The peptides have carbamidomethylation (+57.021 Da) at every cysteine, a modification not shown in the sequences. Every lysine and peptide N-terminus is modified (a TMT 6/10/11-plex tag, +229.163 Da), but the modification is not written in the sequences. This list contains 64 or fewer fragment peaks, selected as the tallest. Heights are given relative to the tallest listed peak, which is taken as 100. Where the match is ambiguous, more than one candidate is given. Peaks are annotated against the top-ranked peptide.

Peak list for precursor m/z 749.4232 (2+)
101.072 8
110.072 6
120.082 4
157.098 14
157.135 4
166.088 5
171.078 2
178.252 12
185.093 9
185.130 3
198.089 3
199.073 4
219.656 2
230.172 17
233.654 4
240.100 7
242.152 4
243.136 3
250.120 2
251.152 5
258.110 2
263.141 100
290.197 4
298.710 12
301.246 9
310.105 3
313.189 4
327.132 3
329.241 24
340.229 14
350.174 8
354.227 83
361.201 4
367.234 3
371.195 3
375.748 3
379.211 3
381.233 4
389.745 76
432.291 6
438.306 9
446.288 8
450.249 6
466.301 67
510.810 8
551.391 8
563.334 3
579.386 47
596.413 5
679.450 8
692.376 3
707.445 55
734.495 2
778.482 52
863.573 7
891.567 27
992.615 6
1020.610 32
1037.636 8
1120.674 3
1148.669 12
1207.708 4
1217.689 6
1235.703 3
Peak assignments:
immonium Q	101.072
immonium H	110.072
immonium F	120.082
internal-SP-CO	157.098
internal-AL-CO	157.135
y1	166.088
internal-SP	185.093
internal-AL	185.130
intact tag	230.172
internal-EQ-H2O	240.100
internal-LQ	242.152
internal-LE	243.136
internal-HL	251.152
internal-EQ	258.110
y2	263.141
a1	301.246
internal-LQA	313.189
b1	329.241
y3	350.174
internal-LEQ	371.195
internal-HLQ	379.211
b5-NH3++	381.233
b5++	389.745
a2	438.306
b6++	446.288
internal-HLQA	450.249
b2	466.301
b7++	510.810
a3	551.391
b3	579.386
a4	679.450
b4	707.445
b5	778.482
a6	863.573
b6	891.567
a7	992.615
b7	1020.610
a8	1120.674
b8	1148.669
a9	1207.708
b9-H2O	1217.689
b9	1235.703
Possible identities:
1. VHLQALEQSPF 99%
Modifications: only the fixed ones
Elemental formula: C66[13C]4H109N16[15N]O19
Calculated mass: 1496.8190 Da
Mass error: +8.6 ppm
Share of listed intensity explained: 79%
Species: Desulfitobacterium hafniense
Precursor neutral mass: 1496.832 Da
Stretches of unproven order: none

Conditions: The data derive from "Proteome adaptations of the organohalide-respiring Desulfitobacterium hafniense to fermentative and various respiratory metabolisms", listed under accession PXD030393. The specimen is from Desulfitobacterium hafniense DCB-2. Experimental condition: strain: DCB-2; material: cells; extract: OFF-Gel peptide fraction; fraction: 04. The sample was digested using trypsin. Fragment spectra were generated by HCD and measured on Orbitrap Fusion Lumos.